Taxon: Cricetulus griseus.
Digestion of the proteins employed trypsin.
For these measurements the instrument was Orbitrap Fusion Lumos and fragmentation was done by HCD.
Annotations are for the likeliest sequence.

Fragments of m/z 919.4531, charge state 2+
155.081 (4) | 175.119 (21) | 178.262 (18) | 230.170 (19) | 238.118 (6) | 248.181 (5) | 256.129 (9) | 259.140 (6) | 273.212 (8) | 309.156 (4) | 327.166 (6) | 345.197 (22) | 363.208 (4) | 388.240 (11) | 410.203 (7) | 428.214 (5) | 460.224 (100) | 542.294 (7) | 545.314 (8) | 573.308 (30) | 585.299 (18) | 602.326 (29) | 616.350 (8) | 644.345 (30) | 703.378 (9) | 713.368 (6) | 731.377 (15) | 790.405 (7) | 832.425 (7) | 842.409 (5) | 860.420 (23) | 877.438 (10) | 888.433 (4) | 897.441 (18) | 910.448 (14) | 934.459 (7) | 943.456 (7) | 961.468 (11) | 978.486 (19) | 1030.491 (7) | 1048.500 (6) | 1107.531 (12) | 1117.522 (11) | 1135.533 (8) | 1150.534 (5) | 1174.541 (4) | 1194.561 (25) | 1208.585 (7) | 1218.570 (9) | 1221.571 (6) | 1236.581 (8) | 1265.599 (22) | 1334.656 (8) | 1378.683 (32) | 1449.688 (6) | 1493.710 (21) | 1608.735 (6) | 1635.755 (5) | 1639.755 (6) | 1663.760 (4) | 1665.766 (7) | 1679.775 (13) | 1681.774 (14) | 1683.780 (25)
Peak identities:
175.119: y1
602.326: y6
703.378: y7
790.405: y8
877.438: y9
978.486: y10
1107.531: y11
1194.561: y12
1265.599: y13
1378.683: y14
1493.710: y15
345.197: b1
460.224: b2
573.308: b3
644.345: b4
731.377: b5
860.420: b6
961.468: b7
1048.500: b8
1135.533: b9
1236.581: b10
259.140: y2-NH3
585.299: y6-NH3
713.368: b5-H2O
842.409: b6-H2O
943.456: b7-H2O
1030.491: b8-H2O
1117.522: b9-H2O
1218.570: b10-H2O
545.314: a3
616.350: a4
832.425: a6
1208.585: a10
910.448: prec-H2O 2+
155.081: int PG
238.118: int TPG-H2O
256.129: int TPG
327.166: int PGTA
428.214: int PGTAT
230.170: intact tag
Interpretation: [TMT6plex]-DDLASETSSTPGTATR - secure, 99%
Modifications: a TMT 6/10/11-plex tag on the N-terminus; Calculated mass: 1836.8904 Da; Error: +0.7 ppm; Matched intensity: 75%; Cleavages seen: 11 of 15; Source protein: Ribosomal L1 domain-containing protein 1 (Rsl1d1, G3GWL7); Location: 307-322; Taxon: Cricetulus griseus